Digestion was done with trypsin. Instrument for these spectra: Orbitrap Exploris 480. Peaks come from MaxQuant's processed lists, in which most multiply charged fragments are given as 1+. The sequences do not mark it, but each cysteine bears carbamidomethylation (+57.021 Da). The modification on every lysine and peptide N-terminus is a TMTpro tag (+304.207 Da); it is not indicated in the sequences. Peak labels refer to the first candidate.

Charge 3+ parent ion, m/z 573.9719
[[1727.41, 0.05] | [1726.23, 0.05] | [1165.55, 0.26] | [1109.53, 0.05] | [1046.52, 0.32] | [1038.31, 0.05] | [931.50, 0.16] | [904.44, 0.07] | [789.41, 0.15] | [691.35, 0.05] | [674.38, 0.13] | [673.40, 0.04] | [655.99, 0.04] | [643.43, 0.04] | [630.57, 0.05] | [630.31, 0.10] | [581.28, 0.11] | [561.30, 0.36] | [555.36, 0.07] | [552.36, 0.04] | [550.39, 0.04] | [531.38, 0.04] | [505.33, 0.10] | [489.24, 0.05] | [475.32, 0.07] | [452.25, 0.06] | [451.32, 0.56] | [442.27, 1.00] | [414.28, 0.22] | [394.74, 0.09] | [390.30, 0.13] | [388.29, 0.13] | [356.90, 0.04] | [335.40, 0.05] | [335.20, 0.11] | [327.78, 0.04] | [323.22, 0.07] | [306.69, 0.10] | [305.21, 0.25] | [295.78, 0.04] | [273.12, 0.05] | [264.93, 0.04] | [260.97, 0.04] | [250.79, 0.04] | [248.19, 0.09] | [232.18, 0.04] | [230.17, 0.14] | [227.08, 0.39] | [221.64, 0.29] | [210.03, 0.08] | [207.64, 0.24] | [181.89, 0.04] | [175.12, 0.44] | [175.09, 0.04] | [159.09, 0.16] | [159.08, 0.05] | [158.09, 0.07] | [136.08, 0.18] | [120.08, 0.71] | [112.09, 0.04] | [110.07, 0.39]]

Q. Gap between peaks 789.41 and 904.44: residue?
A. The interval measures 115.03 and matches aspartate (D), residue mass 115.03.

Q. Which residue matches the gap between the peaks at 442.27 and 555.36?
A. A difference of 113.09 is observed; it matches leucine or isoleucine (L/I), residue mass 113.08.

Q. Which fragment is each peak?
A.
110.07  imm. H
112.09  imm. R-NH3
120.08  imm. F
158.09  y1-NH3
159.08  internal SA
175.12  y1
221.64  b1++
273.12  y2-NH3
305.21  tag ion
306.69  b3++
335.20  b4++
414.28  a1
442.27  b1
555.36  b2
561.30  y5
674.38  y6
789.41  y7
904.44  y8
931.50  b6
1046.52  b7
1165.55  y11

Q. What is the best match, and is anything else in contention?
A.
- HIGGFDDLSALDR (firm, 99%)

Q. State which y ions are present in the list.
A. y1, y5, y6, y7, y8 and y11.

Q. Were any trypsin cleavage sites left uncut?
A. No missed sites.